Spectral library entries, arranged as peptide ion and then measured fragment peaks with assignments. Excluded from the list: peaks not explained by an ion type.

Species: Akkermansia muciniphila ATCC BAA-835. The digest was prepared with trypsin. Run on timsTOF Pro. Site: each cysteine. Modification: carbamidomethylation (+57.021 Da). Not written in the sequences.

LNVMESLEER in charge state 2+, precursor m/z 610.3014
200.139 12 a2
228.134 42 b2
261.090 7 internal ME
327.206 18 b3
433.204 9 y3
458.241 9 b4
587.277 16 b5
601.294 7 precursor-H2O++
633.319 65 y5
762.360 100 y6
893.401 77 y7
992.469 49 y8
1106.521 12 y9
Est. probability: 0.99

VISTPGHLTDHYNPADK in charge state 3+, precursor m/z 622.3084
383.228 2 b4-H2O
401.242 2 b4
422.695 1 y7++
430.227 4 y4
522.582 3 y14+++
544.269 3 y5
551.589 3 y15+++
589.288 6 y16+++
616.307 4 precursor-H2O+++
655.802 3 y11++
684.315 5 y12++
707.323 2 y6
818.365 3 y15-NH3++
844.379 1 y7
959.407 2 y8
1310.608 7 y11
1464.680 48 y13
1565.733 19 y14
1634.744 11 y15-H2O
1652.762 100 y15
1765.846 23 y16
Est. probability: 0.99